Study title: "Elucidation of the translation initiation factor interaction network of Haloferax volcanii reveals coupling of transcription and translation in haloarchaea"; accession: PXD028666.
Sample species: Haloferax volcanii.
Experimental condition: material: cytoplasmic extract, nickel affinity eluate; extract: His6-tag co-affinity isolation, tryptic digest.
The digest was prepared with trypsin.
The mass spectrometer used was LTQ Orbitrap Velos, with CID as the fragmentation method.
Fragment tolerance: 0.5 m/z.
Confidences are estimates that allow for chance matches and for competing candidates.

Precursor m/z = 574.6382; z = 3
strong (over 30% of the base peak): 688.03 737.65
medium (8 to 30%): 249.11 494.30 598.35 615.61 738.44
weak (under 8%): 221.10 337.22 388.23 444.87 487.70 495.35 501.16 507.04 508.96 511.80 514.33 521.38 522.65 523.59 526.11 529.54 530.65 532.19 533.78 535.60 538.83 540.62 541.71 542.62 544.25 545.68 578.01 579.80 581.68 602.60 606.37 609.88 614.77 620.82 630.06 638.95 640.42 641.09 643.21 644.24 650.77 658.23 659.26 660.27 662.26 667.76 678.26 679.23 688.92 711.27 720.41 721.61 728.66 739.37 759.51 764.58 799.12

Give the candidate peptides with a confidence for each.
TFVGDRPTGILAGFDR
Conf.: very high

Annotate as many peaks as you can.
249.11 = b2, 494.30 = y4, 495.35 = y4 isotope, 678.26 = y6, 688.03 = y13^2, 737.65 = y14^2

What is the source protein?
Uncharacterized protein (FQA18_14050, A0A6C0UXR8), residues 89 to 104 (not unique: other genes encoding it, 1).

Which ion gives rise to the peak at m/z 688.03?
Peak at m/z 688.03, assigned y13^2: the last 13 residues (GDRPTGILAGFDR), charge 2+.